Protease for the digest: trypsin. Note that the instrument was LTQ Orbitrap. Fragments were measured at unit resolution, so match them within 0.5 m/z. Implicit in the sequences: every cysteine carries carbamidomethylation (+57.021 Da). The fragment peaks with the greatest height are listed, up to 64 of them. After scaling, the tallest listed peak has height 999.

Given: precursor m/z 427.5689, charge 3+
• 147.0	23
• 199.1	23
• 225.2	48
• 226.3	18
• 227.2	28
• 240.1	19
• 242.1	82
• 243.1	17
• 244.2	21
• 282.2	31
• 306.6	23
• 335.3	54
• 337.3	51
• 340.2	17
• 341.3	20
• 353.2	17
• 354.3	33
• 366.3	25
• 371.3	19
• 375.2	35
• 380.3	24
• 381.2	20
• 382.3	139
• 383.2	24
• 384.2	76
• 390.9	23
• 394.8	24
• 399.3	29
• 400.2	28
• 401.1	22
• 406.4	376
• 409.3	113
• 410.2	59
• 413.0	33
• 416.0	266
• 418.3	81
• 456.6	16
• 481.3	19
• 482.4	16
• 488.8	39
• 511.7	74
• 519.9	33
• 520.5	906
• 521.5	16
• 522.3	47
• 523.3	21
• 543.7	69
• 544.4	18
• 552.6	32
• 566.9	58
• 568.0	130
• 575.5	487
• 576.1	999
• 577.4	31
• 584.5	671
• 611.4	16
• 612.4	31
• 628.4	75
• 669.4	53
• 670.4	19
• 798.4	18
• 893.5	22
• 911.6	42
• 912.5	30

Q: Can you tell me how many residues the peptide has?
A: Residues: 10.

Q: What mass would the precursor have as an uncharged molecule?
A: The m/z less the proton mass (1.00728), all multiplied by 3, is 1279.685 Da.

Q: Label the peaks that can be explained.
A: 147.0 [y1 +K] | 375.2 [y3 +LD] | 522.3 [y4 +M[Oxidation]] | 669.4 [y5 +F] | 335.3 [y5^2] | 911.6 [y7 +LE] | 520.5 [y8^2 +K] | 584.5 [y9^2 +Q] | 242.1 [b2 +IQ] | 612.4 [b5 +KLE] | 380.3 [b6^2 +F] | 568.0 [b9^2 +M[Oxidation]LD] | 244.2 [y2-18] | 575.5 [y9-18^2] | 225.2 [b2-17] | 523.3 [y4 M+1] | 670.4 [y5 M+1] | 912.5 [y7 M+1]

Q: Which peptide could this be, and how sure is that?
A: IQKLEFM[Oxidation]LDK, high

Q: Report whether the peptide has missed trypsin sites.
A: 1 found, after K3.

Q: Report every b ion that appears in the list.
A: b2, b5, b6 and b9.

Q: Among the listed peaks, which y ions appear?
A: y1, y3, y4, y5, y7, y8 and y9.